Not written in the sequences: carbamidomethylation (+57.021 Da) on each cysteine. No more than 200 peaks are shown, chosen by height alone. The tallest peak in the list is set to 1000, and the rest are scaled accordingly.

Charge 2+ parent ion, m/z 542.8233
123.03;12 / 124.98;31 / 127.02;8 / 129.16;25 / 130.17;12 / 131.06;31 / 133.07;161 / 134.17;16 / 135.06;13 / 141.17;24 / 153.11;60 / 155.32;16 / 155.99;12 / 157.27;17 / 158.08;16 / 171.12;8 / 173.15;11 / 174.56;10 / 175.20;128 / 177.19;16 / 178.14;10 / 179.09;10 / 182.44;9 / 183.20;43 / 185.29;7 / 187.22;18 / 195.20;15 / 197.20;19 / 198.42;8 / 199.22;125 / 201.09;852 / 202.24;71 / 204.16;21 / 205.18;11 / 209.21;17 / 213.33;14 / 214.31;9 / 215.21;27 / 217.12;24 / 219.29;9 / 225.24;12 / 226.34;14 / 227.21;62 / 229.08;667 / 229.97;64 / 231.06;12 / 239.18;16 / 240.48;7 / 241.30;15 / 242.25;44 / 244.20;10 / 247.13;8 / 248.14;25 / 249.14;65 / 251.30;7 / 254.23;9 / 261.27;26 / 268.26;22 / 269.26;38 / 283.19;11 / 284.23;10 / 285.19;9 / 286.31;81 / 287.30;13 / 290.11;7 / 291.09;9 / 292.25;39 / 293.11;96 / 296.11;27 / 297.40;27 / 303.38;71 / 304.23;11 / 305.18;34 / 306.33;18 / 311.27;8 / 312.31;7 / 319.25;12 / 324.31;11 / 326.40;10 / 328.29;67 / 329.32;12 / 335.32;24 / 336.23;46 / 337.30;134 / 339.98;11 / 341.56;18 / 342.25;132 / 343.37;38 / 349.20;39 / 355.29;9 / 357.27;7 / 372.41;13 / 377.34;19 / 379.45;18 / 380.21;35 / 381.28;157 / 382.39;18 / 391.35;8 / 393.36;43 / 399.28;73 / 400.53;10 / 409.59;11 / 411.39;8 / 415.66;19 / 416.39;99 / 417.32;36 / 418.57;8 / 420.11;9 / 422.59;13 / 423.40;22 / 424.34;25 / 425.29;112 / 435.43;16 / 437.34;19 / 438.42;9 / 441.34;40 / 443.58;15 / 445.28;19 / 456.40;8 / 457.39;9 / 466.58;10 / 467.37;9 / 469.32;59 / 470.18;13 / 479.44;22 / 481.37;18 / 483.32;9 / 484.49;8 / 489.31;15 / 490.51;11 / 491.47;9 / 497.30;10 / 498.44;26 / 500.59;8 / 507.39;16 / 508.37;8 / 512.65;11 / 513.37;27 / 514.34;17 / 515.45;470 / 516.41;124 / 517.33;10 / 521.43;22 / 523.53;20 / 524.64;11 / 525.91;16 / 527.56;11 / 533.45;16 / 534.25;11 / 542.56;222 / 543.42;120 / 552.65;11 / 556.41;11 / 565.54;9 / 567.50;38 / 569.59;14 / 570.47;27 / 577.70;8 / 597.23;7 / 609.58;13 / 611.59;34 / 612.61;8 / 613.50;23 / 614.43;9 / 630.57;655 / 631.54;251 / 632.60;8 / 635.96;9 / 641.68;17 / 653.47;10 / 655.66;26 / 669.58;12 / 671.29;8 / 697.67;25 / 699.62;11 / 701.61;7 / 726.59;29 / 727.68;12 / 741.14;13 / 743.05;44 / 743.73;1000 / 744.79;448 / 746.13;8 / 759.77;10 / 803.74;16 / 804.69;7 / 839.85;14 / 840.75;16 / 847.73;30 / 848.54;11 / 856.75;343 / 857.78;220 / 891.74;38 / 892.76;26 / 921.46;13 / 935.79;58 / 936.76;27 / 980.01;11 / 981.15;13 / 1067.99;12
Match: DLILN(+0.98)VLQR
P(correct): 99%
Modifications: deamidation on N5
Elemental formula: C48H85N13O15
Monoisotopic mass: 1083.6288 Da
Matched intensity: 58%
Bond coverage: 7 of 8
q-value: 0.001
Stretches of unproven order: D1-L2
Ion assignments:
175.20  y1
201.09  a2
229.08  b2
286.31  y2-NH3
303.38  y2
342.25  b3
399.28  y3-NH3
416.39  y3
417.32  y3 iso1
498.44  y4-NH3
515.45  y4
516.41  y4 iso1
570.47  b5
613.50  y5-NH3
614.43  y5-NH3 iso1
630.57  y5
631.54  y5 iso1
726.59  y6-NH3
727.68  y6-NH3 iso1
743.73  y6
744.79  y6 iso1
856.75  y7
857.78  y7 iso1

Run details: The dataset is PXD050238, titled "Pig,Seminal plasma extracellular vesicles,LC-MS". The sample was prepared from Sus scrofa domesticus. Recorded for this sample: strain: Yorkshire; material: seminal plasma extracellular vesicles; extract: ultracentrifugation-isolated vesicles, urea lysis, FASP trypsin digest. The digest was prepared with trypsin. Spectra were acquired by HCD fragmentation; the instrument was Orbitrap Fusion. Fragment m/z values are accurate only to about 0.5.